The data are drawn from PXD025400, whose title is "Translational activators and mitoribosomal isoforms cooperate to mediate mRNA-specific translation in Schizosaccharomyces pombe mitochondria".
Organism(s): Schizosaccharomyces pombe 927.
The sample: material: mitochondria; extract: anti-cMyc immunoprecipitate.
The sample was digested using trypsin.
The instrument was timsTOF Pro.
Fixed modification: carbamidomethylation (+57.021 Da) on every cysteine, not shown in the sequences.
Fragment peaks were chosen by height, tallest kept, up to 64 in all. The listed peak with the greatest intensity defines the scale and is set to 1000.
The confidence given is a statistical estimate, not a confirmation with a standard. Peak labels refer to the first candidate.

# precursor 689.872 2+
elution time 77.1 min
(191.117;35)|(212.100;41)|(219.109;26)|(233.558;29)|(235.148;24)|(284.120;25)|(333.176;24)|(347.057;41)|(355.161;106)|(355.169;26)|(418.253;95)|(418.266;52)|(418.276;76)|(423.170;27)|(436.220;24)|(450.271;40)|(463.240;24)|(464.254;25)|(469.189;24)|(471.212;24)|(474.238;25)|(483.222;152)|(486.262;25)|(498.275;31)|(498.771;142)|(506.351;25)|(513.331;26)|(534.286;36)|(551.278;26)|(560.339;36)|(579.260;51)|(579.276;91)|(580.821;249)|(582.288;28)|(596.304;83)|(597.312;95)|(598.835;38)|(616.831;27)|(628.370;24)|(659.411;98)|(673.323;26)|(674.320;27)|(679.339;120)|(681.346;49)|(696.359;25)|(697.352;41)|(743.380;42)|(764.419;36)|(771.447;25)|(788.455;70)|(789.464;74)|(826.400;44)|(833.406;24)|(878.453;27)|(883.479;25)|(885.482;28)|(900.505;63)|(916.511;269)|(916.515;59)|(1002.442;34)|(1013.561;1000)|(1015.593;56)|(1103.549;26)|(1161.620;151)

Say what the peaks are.
418.266: y4, 659.411: y6, 788.455: y7, 916.511: y8, 1013.561: y9, 580.821: y10++, 219.109: b2, 463.240: b4, 513.331: y5-H2O, 498.275: y9-H2O++, 498.771: y9-NH3++, 191.117: a2, 355.161: internal-PQE, 483.222: internal-PQEQ, 596.304: internal-PQEQL, 697.352: internal-PQEQLT

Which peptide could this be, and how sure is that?
FAFPQEQLTLGK (99%)

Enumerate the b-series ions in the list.
b2 and b4.